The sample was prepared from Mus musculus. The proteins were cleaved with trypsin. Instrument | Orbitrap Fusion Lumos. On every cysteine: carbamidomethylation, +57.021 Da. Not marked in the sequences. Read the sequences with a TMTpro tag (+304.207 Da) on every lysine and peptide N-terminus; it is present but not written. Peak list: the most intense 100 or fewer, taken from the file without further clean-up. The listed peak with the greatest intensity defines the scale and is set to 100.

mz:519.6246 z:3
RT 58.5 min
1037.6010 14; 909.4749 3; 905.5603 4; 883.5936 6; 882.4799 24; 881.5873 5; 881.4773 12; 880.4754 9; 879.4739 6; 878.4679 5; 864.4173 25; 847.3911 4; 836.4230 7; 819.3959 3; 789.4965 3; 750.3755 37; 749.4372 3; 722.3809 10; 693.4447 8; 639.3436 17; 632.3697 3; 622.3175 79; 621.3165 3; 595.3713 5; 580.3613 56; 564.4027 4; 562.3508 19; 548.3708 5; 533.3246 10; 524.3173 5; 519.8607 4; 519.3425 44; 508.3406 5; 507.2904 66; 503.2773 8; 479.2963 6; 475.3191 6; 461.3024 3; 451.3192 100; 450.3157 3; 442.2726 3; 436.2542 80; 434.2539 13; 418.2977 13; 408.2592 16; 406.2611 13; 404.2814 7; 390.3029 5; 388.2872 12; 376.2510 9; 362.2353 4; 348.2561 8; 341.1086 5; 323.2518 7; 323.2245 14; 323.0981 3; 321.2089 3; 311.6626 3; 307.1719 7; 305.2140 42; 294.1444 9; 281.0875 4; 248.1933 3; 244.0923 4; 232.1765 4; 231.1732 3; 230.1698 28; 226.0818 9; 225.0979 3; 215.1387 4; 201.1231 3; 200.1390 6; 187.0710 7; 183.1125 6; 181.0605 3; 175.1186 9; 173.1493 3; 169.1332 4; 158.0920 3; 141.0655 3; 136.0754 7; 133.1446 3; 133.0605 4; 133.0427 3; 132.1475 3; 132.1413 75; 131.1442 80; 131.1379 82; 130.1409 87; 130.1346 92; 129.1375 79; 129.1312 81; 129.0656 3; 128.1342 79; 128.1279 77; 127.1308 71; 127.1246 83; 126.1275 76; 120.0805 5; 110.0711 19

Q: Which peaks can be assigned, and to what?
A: 126.1275 (reporter ion), 127.1246 (reporter ion), 127.1308 (reporter ion), 128.1279 (reporter ion), 128.1342 (reporter ion), 129.1312 (reporter ion), 129.1375 (reporter ion), 130.1346 (reporter ion), 130.1409 (reporter ion), 131.1379 (reporter ion), 131.1442 (reporter ion), 132.1413 (reporter ion), 132.1475 (reporter ion), 133.1446 (reporter ion), 187.0710 (AD internal), 244.0923 (DQ internal), 305.2140 (cleaved tag), 408.2592 (a1), 436.2542 (b1), 451.3192 (y1), 479.2963 (a2), 507.2904 (b2), 562.3508 (y2-H2O), 580.3613 (y2), 622.3175 (b3), 693.4447 (y3), 722.3809 (a4), 750.3755 (b4), 836.4230 (a5), 847.3911 (b5-NH3), 864.4173 (b5)

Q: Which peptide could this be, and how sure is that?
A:
#1 MADQNLEK (confidence 99%)

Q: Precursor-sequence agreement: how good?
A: The m/z calculates to 519.6248, so the error is -0.4 ppm.

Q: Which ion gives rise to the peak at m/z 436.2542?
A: The signal at m/z 436.2542 corresponds to b1, namely the first residue (M), charge 1+.